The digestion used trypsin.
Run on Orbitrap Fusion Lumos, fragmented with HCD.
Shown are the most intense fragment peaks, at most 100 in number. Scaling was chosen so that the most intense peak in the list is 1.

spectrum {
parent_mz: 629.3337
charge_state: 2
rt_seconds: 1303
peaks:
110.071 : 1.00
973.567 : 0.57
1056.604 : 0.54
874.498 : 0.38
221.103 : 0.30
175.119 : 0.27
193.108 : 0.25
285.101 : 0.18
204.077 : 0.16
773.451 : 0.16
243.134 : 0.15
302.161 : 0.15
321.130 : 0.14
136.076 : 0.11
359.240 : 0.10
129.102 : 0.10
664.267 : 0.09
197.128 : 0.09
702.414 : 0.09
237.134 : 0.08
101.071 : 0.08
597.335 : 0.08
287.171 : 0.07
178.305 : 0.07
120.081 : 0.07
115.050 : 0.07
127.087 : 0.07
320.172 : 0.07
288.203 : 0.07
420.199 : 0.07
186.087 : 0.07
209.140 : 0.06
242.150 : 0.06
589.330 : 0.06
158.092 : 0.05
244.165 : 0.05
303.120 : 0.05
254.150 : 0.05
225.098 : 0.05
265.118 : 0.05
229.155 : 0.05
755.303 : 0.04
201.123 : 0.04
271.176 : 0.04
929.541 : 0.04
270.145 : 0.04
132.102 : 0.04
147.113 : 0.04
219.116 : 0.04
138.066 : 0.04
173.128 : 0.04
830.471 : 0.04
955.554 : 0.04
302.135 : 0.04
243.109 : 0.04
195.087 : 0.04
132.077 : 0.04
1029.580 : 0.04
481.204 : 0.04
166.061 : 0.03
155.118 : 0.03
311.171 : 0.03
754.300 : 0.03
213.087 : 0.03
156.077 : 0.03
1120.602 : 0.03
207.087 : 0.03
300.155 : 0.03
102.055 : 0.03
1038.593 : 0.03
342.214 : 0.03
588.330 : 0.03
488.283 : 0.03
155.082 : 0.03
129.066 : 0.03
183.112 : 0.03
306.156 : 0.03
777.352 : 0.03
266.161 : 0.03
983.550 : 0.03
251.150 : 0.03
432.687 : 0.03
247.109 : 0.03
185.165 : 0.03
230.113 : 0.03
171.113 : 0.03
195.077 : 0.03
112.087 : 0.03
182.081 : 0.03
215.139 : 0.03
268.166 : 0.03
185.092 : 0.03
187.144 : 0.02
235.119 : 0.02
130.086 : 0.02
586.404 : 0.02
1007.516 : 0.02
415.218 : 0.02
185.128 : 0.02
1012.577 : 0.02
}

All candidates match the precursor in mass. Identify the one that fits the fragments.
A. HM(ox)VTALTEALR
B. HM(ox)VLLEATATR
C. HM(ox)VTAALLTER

A, namely HM(ox)VTALTEALR.

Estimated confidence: confident
Identified fragments: 175.119 -> y1 +R | 288.203 -> y2 +L | 359.240 -> y3 +A | 488.283 -> y4 +E | 589.330 -> y5 +T | 702.414 -> y6 +L | 773.451 -> y7 +A | 874.498 -> y8 +T | 973.567 -> y9 +V | 1120.602 -> y10 +M(ox) | 285.101 -> b2 +HM(ox) | 158.092 -> y1-NH3 | 271.176 -> y2-NH3 | 342.214 -> y3-NH3 | 955.554 -> y9-H2O | 1056.604 -> y10-CH4SO | 221.103 -> b2-CH4SO | 320.172 -> b3-CH4SO | 597.335 -> prec-CH4SO 2+ | 302.135 -> internal TEA | 415.218 -> internal ALTE | 102.055 -> imm E | 110.071 -> imm H | 112.087 -> imm R-NH3